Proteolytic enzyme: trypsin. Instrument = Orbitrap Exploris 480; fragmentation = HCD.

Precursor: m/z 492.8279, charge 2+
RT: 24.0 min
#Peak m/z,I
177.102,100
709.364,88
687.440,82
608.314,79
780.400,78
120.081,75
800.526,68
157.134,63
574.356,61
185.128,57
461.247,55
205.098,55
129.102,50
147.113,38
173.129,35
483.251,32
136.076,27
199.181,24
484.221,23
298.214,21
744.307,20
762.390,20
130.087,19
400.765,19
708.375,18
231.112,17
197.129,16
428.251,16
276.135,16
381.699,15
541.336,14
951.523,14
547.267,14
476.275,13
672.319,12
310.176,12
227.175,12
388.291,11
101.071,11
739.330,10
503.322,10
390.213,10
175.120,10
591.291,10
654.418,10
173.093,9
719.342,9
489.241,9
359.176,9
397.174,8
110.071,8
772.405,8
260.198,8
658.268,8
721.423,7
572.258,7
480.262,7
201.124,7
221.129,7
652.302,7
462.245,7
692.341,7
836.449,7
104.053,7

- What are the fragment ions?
  147.11 (y1 +K) | 260.20 (y2 +I) | 388.29 (y3 +K) | 503.32 (y4 +D) | 574.36 (y5 +A) | 687.44 (y6 +L) | 800.53 (y7 +L) | 400.77 (y7 2+) | 185.13 (b2 +AL) | 298.21 (b3 +L) | 129.10 (y1-H2O) | 130.09 (y1-NH3) | 157.13 (a2) | 428.25 (internal-LADK)

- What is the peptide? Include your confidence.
  1) ALLLADKIK (confidence 0.99)
Probably co-isolated: GFATFANTR [z=2] - 175.12 (y1) | 205.10 (b2) | 276.14 (b3) | 390.21 (y3) | 461.25 (y4) | 608.31 (y5) | 709.36 (y6) | 780.40 (y7)